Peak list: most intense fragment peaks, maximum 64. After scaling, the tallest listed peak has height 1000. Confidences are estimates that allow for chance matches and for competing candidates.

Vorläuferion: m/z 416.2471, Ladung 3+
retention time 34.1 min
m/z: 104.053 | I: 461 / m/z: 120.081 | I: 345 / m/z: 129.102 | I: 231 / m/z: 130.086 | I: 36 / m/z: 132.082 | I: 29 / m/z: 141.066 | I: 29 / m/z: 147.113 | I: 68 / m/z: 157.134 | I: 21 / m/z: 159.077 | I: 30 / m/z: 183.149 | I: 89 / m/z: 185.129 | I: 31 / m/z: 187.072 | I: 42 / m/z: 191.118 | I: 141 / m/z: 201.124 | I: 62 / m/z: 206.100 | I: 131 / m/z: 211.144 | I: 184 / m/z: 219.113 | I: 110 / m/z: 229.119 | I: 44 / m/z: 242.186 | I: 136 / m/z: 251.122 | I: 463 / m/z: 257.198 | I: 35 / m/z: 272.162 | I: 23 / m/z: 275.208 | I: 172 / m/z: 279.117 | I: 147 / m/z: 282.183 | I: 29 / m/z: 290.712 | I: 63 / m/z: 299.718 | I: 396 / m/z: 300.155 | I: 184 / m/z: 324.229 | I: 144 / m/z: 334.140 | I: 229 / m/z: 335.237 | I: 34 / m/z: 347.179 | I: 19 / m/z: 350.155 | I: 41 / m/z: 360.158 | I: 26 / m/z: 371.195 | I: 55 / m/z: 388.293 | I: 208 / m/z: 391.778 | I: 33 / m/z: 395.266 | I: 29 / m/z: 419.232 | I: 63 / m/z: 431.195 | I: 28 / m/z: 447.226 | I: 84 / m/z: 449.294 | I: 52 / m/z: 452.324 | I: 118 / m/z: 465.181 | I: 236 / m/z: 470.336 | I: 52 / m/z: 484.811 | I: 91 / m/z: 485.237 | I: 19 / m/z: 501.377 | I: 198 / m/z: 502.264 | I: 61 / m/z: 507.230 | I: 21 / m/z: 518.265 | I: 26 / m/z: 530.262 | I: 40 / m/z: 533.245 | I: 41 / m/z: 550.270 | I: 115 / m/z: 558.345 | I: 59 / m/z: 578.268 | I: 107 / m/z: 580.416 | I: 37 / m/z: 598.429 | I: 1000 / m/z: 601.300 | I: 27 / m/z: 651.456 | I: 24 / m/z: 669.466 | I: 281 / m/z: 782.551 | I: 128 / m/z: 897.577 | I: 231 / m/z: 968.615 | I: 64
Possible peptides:
#1 MFADLAPLLKK, probability 99%
Intensity explained: 90% | Source protein: Uroporphyrinogen III synthase HEM4 (Celly_0988, F0RE55) | Position in protein: 118-128 | Stretches of unproven order: none
Interpreted peaks:
147.113 y1
275.208 y2
388.293 y3
501.377 y4
598.429 y5
299.718 y5++
669.466 y6
335.237 y6++
782.551 y7
391.778 y7++
897.577 y8
449.294 y8++
968.615 y9
484.811 y9++
558.345 y10++
279.117 b2
350.155 b3
465.181 b4
578.268 b5
129.102 y1-H2O
130.086 y1-NH3
257.198 y2-H2O
251.122 a2
550.270 a5
157.134 int. LA-CO
159.077 int. AD-CO
183.149 int. PL-CO
185.129 int. LA
187.072 int. AD
191.118 int. FA-CO
201.124 int. DL-CO
211.144 int. PL
219.113 int. FA
229.119 int. DL
242.186 int. LK
282.183 int. LAP
300.155 int. ADL
324.229 int. PLL
334.140 int. FAD
371.195 int. ADLA
395.266 int. LAPL
447.226 int. FADL
452.324 int. PLLK
104.053 immonium M
120.081 immonium F

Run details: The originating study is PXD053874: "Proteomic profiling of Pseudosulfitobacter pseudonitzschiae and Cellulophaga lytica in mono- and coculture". The study covers Cellulophaga lytica and Pseudosulfitobacter pseudonitzschiae. Sample details: material: cells from agar colonies; medium: RMAR agar (1.2% agar). Digestion was done with trypsin. The spectra come from Orbitrap Exploris 480, and fragmentation was by HCD.